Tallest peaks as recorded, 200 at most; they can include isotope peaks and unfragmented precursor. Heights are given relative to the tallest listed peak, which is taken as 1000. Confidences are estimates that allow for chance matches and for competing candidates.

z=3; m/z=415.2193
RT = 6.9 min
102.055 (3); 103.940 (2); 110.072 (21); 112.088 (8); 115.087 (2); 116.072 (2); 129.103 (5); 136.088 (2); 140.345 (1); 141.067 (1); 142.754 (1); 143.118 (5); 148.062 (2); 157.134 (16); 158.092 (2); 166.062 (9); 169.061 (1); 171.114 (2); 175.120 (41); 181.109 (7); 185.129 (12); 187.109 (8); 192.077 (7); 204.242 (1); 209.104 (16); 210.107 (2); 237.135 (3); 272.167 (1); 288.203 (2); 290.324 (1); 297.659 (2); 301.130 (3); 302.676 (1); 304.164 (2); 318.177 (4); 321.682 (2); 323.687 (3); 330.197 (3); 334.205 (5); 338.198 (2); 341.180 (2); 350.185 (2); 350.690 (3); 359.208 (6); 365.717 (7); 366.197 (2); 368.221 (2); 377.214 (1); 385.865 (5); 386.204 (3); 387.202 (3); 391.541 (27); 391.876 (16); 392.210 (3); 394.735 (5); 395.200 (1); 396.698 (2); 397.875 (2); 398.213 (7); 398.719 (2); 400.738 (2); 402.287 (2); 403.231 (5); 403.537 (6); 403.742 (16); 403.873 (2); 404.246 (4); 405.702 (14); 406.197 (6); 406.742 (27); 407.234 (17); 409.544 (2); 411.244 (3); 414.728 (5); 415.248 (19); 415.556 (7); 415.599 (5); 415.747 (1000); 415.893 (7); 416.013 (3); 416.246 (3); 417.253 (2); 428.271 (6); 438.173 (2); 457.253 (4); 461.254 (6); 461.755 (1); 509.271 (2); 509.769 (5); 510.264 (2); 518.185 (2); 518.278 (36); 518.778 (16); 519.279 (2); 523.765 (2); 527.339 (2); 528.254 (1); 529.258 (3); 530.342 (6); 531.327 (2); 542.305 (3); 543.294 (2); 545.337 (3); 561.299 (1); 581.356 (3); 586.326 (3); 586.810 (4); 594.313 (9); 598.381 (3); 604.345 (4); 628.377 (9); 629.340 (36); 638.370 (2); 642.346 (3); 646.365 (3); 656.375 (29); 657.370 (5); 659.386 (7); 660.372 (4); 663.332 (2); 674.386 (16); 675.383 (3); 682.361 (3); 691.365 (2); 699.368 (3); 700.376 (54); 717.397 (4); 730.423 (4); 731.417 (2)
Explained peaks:
175.120,y1 +R
428.271,y3 +PR
598.381,y5 +GL
368.221,y6(2+) +H
403.742,y7(2+) +A
461.254,y8(2+) +D
518.278,y9(2+) +N
586.810,y10(2+) +H
391.541,y10(3+)
209.104,b2 +AH
438.173,b4 +ND
158.092,y1-NH3
411.244,y3-NH3
581.356,y5-NH3
509.271,y9-H2O(2+)
509.769,y9-NH3(2+)
181.109,a2
409.544,precursor-NH3(3+)
110.072,imm. H
112.088,imm. R-NH3
210.107,b2 13C
391.876,y10(3+) 13C
392.210,y10(3+) 13C2
404.246,y7(2+) 13C
461.755,y8(2+) 13C
518.778,y9(2+) 13C
519.279,y9(2+) 13C2
Peptide call: AHNDAHGLPRR, almost certain
Mods: none
Elemental formula: C51H82N22O15
Monoisotopic mass: 1242.6330 Da
Mass error: +2.5 ppm
Share of listed intensity explained: 14%
Bond coverage: 8 of 10
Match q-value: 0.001
Stretches of unproven order: G7-L8, P9-R10

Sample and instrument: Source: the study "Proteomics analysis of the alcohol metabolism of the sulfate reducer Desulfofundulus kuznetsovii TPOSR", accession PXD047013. Organism: Desulfofundulus sp. TPOSR. Experimental condition: strain: TPOSR (DSM 110707); genome: GCF_011393055.1; material: cells; treatment: lactate (20 mM) as electron donor; time: mid-exponential phase. The peptides result from digestion with trypsin. MS/MS on Orbitrap Exploris 480, fragmentation by HCD.